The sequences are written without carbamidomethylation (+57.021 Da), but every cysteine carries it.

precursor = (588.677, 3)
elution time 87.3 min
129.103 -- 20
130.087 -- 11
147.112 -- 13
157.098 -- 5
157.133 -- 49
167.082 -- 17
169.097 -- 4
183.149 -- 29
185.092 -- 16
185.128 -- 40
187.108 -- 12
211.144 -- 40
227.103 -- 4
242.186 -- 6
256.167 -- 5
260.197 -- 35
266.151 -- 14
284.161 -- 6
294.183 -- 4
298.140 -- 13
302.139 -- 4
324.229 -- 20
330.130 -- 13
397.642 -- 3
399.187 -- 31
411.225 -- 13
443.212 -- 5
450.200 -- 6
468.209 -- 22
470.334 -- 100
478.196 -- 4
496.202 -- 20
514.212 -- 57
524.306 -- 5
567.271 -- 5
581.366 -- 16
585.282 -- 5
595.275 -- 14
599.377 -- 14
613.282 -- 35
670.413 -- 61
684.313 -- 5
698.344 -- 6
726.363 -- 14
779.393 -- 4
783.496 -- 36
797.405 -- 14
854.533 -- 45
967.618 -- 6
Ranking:
#1 LAPSVDDVIALAEPILK (0.99)
Modified residues: none | Elemental formula: C81H138N18O25 | Explained intensity: 87% | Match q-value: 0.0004
Assignments: 147.11 = y1, 260.20 = y2, 470.33 = y4, 599.38 = y5, 670.41 = y6, 783.50 = y7, 854.53 = y8, 967.62 = y9, 185.13 = b2, 797.41 = b8, 129.10 = y1-H2O, 130.09 = y1-NH3, 242.19 = y2-H2O, 581.37 = y5-H2O, 779.39 = b8-H2O, 157.13 = a2, 157.10 = int PS-CO, 167.08 = int PS-H2O, 169.10 = int AP, 183.15 = int PI-CO, 185.09 = int PS, 187.11 = int SV, 211.14 = int PI, 227.10 = int EP, 256.17 = int ALA, 266.15 = int PSV-H2O, 284.16 = int PSV, 298.14 = int AEP, 324.23 = int PIL, 330.13 = int VDD, 399.19 = int PSVD, 411.23 = int LAEP, 443.21 = int DDVI, 514.21 = int PSVDD, 613.28 = int PSVDDV

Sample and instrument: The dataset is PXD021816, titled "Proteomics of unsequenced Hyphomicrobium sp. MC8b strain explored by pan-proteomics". Species of origin: Hyphomicrobium sp. MC8b. Sample conditions: strain: MC8b; material: cells; medium: mineral minimal medium; time: exponential phase; genome: PRJEB40967. The protein sample was treated with trypsin for digestion. The mass spectrometer was Q Exactive HF.